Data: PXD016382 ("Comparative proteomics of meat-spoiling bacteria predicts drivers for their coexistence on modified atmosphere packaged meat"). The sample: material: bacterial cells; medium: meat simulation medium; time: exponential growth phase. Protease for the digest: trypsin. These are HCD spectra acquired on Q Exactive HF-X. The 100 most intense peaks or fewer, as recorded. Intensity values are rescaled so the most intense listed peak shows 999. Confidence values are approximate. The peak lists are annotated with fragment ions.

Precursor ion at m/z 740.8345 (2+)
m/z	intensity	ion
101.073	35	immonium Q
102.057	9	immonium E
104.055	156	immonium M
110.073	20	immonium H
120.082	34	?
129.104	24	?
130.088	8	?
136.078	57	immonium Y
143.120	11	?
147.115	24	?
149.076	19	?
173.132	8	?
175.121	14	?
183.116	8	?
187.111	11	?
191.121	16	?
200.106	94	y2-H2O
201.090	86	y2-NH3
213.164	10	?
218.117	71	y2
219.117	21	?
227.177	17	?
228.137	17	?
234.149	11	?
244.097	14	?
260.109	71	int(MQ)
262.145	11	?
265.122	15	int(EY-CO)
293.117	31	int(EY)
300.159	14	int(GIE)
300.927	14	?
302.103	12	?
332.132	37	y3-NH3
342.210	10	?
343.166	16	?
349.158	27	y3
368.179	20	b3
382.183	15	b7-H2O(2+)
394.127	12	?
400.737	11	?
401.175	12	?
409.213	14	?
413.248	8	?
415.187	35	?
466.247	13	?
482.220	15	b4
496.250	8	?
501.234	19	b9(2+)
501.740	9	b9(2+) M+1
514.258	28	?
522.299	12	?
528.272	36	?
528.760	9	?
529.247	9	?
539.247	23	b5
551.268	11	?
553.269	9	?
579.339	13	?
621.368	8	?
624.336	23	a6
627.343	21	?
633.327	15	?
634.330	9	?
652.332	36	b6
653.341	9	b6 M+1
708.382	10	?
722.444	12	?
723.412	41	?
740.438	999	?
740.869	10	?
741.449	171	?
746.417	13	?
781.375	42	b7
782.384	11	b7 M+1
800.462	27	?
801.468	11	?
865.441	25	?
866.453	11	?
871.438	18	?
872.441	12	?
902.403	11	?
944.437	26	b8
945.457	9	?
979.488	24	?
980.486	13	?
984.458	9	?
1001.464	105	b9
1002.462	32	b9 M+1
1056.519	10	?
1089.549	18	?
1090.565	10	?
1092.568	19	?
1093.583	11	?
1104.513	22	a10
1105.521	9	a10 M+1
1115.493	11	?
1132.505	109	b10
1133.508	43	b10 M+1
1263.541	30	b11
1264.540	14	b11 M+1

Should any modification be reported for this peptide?
No, none to report.

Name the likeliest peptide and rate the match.
#1 MVHNGIEYGMMQA [firm, 99%]

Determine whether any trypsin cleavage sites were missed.
No.

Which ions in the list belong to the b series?
b3, b4, b5, b6, b7, b8, b9, b10 and b11.

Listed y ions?
y2 and y3.